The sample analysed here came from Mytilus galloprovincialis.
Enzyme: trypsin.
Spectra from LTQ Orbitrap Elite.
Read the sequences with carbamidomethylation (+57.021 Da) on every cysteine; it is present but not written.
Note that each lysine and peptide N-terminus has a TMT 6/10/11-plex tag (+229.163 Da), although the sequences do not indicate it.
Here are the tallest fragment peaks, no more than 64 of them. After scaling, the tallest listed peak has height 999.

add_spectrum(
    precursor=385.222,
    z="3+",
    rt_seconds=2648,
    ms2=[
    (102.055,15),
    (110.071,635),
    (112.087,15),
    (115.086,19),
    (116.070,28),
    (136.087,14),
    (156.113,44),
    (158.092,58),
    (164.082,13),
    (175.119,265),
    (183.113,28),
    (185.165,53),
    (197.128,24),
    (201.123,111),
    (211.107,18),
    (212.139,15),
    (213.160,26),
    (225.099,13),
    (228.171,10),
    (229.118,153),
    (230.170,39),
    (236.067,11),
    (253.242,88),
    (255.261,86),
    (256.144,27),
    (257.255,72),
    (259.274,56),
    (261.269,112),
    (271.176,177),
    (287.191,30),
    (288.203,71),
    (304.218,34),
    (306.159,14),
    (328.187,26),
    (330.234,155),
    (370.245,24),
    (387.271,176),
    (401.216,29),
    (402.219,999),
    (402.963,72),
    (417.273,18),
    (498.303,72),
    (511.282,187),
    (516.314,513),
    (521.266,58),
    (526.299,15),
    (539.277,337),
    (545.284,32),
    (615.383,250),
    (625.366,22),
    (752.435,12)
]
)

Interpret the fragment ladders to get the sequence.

At charge 3+, a precursor m/z of 385.222 gives a neutral mass of 1152.644 Da.

y series, read from the C-terminus, beginning at water plus a proton (19.018):
y1 175.119: +156.101 = R
y2 288.203: +113.084 = L/I
y3 387.271: +99.068 = V
y4 516.314: +129.043 = E
y5 615.383: +99.069 = V
y6 752.435: +137.052 = H
How far from the last y ion to MH+? 401.22 = maybe D + G, after taking off the terminal +229.16; order not shown

From a start of one proton (1.007), the b ions read from the N-terminal end:
b1 287.191: +286.184 = G with the terminal +229.16
b2 402.219: +115.028 = D
b3 539.277: +137.058 = H

The match is GDHVEVIR (calculated mass 1152.645 Da). The masses do not tell L from I, so that choice is not read from the ladders.

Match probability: 0.99
What each peak is: imm E at 102.055 | imm H at 110.071 | imm R-NH3 at 112.087 | y1-NH3 at 158.092 | y1 at 175.119 | internal-VI-CO at 185.165 | internal-VE-CO at 201.123 | internal-VE-H2O at 211.107 | internal-VI at 213.160 | internal-VE at 229.118 | intact tag at 230.170 | y2-NH3 at 271.176 | b1 at 287.191 | y2 at 288.203 | internal-VEV at 328.187 | y3-NH3 at 370.245 | y3 at 387.271 | b2 at 402.219 | y4-H2O at 498.303 | a3 at 511.282 | y4 at 516.314 | b3-H2O at 521.266 | b3 at 539.277 | y5 at 615.383 | y6 at 752.435